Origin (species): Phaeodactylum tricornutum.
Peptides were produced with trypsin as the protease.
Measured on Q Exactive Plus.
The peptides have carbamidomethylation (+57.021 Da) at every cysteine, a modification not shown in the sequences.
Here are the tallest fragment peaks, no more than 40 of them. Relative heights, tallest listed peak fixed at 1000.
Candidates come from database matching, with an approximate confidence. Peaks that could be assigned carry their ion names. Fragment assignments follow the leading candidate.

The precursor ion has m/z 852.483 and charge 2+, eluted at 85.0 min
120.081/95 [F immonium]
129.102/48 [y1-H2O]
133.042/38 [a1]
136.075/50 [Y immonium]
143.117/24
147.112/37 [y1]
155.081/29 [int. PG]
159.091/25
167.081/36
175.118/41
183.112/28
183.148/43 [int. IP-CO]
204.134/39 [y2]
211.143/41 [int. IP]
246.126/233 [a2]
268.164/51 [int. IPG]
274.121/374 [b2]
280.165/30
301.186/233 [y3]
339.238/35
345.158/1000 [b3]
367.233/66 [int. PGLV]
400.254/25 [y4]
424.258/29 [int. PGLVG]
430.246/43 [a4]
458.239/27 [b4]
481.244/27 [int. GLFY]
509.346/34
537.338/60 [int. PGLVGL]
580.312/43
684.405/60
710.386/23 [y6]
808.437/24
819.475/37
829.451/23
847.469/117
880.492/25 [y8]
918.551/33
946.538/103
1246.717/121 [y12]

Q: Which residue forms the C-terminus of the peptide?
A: The residue is lysine (K).

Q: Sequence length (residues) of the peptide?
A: 16 residues long.

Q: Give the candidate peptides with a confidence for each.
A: CLAIPGLVGLFYVPGK [0.99]

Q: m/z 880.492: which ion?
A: That's y8 at m/z 880.492, in other words the last 8 residues (GLFYVPGK), charge 1+.

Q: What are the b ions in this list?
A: b2, b3 and b4.

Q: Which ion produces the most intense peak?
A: The peak at m/z 345.158 is assigned to b3, which represents the first 3 residues (CLA), charge 1+.